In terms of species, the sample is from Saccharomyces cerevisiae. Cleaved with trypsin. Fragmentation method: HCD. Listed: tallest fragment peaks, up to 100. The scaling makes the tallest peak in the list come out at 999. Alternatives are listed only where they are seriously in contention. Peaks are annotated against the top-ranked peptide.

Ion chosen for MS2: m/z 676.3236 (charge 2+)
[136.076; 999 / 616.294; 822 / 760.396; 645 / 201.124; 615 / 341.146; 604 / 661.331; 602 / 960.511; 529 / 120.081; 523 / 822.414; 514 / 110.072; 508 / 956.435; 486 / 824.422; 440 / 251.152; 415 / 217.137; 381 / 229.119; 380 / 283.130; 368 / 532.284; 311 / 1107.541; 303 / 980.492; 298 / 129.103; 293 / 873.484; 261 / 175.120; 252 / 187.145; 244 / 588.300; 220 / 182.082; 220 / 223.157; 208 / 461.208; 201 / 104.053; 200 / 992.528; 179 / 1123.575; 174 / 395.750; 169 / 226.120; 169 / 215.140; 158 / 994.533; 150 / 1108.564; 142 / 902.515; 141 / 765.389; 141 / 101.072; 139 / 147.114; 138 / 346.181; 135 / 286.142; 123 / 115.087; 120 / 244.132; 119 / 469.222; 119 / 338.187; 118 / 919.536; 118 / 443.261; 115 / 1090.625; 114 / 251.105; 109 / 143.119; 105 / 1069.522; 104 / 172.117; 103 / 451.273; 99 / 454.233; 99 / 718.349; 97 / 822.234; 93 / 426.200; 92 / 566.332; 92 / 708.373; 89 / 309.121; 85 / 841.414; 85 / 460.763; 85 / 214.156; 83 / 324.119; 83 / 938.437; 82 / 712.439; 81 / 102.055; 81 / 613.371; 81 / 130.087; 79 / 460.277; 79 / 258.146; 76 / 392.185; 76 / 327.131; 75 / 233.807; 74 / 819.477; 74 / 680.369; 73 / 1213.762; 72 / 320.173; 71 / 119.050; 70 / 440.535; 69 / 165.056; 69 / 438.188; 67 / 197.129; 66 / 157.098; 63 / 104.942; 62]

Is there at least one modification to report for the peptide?
No, none to report.

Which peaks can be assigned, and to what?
[(101.072, "imm. Q"), (104.053, "imm. M"), (110.072, "imm. H"), (120.081, "imm. F"), (136.076, "imm. Y"), (182.082, "y(1)"), (223.157, "a(2)"), (251.152, "b(2)"), (283.130, "y(2)"), (320.173, "b(3)-H2O"), (338.187, "b(3)"), (341.146, "internal-PQD"), (454.233, "internal-PQDL"), (469.222, "b(4)"), (588.300, "a(5)"), (616.294, "b(5)"), (718.349, "y(6)-H2O"), (841.414, "b(7)"), (938.437, "b(8)-H2O"), (956.435, "b(8)"), (1069.522, "b(9)")]

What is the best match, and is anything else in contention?
HLSMFPQDLTY
How sure: 0.99
Close rivals: nothing close

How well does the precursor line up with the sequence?
+3.6 ppm, based on a calculated m/z of 676.3212.

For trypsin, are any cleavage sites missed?
No missed sites.